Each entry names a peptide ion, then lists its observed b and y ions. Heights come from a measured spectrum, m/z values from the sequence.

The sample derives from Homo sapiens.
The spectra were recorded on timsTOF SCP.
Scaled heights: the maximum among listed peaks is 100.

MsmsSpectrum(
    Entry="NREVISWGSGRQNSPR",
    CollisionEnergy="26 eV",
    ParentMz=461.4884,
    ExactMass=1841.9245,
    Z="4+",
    data={272.172: (40, "y2"), 359.204: (45, "y3"), 400.194: (41, "b3"), 451.234: (50, "y8²⁺"), 473.247: (42, "y4"), 479.744: (100, "y9²⁺"), 499.262: (52, "b4"), 572.784: (75, "y10²⁺"), 601.305: (35, "y5"), 612.346: (23, "b5"), 616.300: (50, "y11²⁺"), 672.842: (52, "y12²⁺"), 699.378: (57, "b6"), 814.428: (27, "y7"), 942.479: (7, "b8")}
)

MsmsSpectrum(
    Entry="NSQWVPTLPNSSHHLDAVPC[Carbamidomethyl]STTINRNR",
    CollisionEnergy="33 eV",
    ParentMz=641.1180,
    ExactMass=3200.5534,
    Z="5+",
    data={289.162: (32, "y2"), 330.141: (63, "b3"), 481.262: (25, "y8²⁺"), 516.220: (84, "b4"), 559.306: (27, "y4"), 561.278: (20, "y9²⁺"), 609.804: (100, "y10²⁺"), 615.289: (53, "b5"), 659.338: (24, "y11²⁺"), 672.390: (5, "y5"), 694.857: (30, "y12²⁺"), 712.341: (36, "b6"), 752.370: (37, "y13²⁺"), 793.379: (24, "b14²⁺"), 808.912: (26, "y14²⁺"), 813.389: (12, "b7"), 877.442: (46, "y15²⁺"), 945.971: (14, "y16²⁺"), 1218.601: (19, "y10")}
)

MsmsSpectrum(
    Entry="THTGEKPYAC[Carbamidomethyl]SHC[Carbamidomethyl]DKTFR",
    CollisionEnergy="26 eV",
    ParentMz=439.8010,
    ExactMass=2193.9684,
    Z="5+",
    data={239.114: (28, "b2"), 322.187: (53, "y2"), 397.183: (50, "b4"), 423.235: (42, "y3"), 482.227: (56, "y7²⁺"), 551.330: (16, "y4"), 605.758: (48, "y9²⁺"), 641.277: (100, "y10²⁺"), 666.357: (20, "y5"), 722.808: (16, "y11²⁺"), 771.335: (59, "y12²⁺"), 826.388: (34, "y6")}
)

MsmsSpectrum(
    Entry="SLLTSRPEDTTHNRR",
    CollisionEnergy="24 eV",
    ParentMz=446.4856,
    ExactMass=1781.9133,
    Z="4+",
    data={314.207: (42, "b3"), 331.220: (93, "y2"), 392.712: (100, "y6²⁺"), 445.263: (50, "y3"), 450.226: (27, "y7²⁺"), 500.259: (59, "b9²⁺"), 563.273: (37, "y9²⁺"), 582.322: (69, "y4"), 601.307: (26, "b11²⁺"), 726.857: (90, "b13²⁺")}
)

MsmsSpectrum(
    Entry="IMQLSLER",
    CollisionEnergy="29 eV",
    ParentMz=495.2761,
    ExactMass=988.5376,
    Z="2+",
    data={504.278: (65, "y4"), 573.307: (36, "b5"), 617.362: (57, "y5"), 686.391: (19, "b6"), 745.420: (100, "y6"), 876.461: (11, "y7")}
)

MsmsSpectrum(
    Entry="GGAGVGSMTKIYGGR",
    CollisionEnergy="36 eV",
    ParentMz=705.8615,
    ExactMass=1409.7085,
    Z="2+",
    data={243.109: (100, "b4"), 289.162: (59, "y3"), 342.177: (73, "b5"), 452.225: (52, "y4"), 565.309: (47, "y5"), 718.319: (45, "b9"), 794.452: (57, "y7"), 846.414: (22, "b10"), 925.492: (58, "y8"), 959.498: (65, "b11"), 1012.524: (28, "y9"), 1069.546: (22, "y10")}
)

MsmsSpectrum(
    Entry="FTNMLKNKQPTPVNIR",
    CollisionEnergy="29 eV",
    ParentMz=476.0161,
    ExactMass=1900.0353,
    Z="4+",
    data={249.123: (7, "b2"), 288.203: (9, "y2"), 299.687: (16, "y5²⁺"), 363.166: (10, "b3"), 368.197: (16, "b6²⁺"), 402.246: (50, "y3"), 425.218: (11, "b7²⁺"), 494.207: (11, "b4"), 501.314: (31, "y4"), 553.295: (13, "b9²⁺"), 598.367: (100, "y5"), 601.821: (11, "b10²⁺"), 607.291: (11, "b5"), 652.345: (8, "b11²⁺"), 699.415: (13, "y6"), 769.945: (13, "y13²⁺"), 796.468: (19, "y7"), 849.429: (4, "b7"), 924.526: (7, "y8"), 1052.621: (5, "y9")}
)

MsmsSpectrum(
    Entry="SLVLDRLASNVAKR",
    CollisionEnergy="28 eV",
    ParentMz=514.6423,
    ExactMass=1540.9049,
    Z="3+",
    data={201.123: (44, "b2"), 303.214: (22, "y2"), 337.701: (52, "y6²⁺"), 373.219: (12, "y7²⁺"), 374.251: (72, "y3"), 429.761: (28, "y8²⁺"), 473.319: (48, "y4"), 507.812: (100, "y9²⁺"), 565.325: (62, "y10²⁺"), 584.838: (38, "b11²⁺"), 587.362: (39, "y5"), 620.356: (26, "b12²⁺"), 621.867: (96, "y11²⁺"), 671.402: (78, "y12²⁺"), 674.394: (38, "y6"), 684.404: (26, "b6"), 727.944: (32, "y13²⁺"), 745.432: (15, "y7"), 858.516: (27, "y8"), 868.525: (25, "b8"), 955.557: (14, "b9"), 1069.600: (5, "b10")}
)

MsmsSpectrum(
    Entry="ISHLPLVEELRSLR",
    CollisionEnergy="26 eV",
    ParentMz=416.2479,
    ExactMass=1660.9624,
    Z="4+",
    data={322.714: (96, "y5²⁺"), 338.182: (98, "b3"), 375.235: (55, "y3"), 451.266: (73, "b4"), 451.756: (100, "y7²⁺"), 501.291: (100, "y8²⁺"), 548.319: (76, "b5"), 557.833: (28, "y9²⁺"), 606.359: (81, "y10²⁺"), 773.463: (34, "y6")}
)